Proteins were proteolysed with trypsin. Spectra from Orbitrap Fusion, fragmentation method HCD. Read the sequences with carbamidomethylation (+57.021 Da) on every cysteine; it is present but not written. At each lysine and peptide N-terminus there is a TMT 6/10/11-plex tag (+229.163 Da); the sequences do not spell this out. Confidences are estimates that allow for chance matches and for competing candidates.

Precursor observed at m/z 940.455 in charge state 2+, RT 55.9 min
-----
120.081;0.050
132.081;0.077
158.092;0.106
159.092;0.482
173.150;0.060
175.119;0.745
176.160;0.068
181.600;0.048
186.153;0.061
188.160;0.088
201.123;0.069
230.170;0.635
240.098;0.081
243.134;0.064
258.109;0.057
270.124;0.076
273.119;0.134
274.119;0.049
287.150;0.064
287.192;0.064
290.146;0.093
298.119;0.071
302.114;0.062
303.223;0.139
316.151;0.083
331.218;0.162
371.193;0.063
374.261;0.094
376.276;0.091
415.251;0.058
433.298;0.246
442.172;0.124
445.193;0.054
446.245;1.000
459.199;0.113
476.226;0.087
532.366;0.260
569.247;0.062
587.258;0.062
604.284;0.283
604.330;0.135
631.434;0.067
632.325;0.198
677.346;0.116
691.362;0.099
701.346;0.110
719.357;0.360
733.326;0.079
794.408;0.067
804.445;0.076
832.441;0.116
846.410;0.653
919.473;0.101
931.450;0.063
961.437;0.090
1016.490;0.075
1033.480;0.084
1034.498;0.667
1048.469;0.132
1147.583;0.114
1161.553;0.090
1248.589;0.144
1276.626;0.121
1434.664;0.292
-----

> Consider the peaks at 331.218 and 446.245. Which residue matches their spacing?
Spacing 115.027 -> aspartate (D), residue mass 115.027.

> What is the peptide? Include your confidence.
TDWSLSDLEQWDR
Probability: 99%

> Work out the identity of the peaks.
y1-NH3: 158.092
immonium W: 159.092
y1: 175.119
internal SL: 201.123
intact tag: 230.170
internal EQ-H2O: 240.098
internal LE: 243.134
internal EQ: 258.109
y2-NH3: 273.119
internal WS: 274.119
y2: 290.146
internal DW: 302.114
a1: 303.223
internal LSD: 316.151
b1: 331.218
internal LEQ: 371.193
internal SDLE: 445.193
b2: 446.245
y3-NH3: 459.199
y3: 476.226
y4-NH3: 587.258
y4: 604.284
a3: 604.330
b3: 632.325
a4: 691.362
b4-H2O: 701.346
b4: 719.357
y5: 733.326
a5: 804.445
b5: 832.441
y6: 846.410
b6: 919.473
parent-H2O(2+): 931.450
y7: 961.437
b7-H2O: 1016.490
b7: 1034.498
y8: 1048.469
b8: 1147.583
y9: 1161.553
y10: 1248.589
b9: 1276.626
y11: 1434.664

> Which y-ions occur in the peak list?
y1, y2, y3, y4, y5, y6, y7, y8, y9, y10 and y11.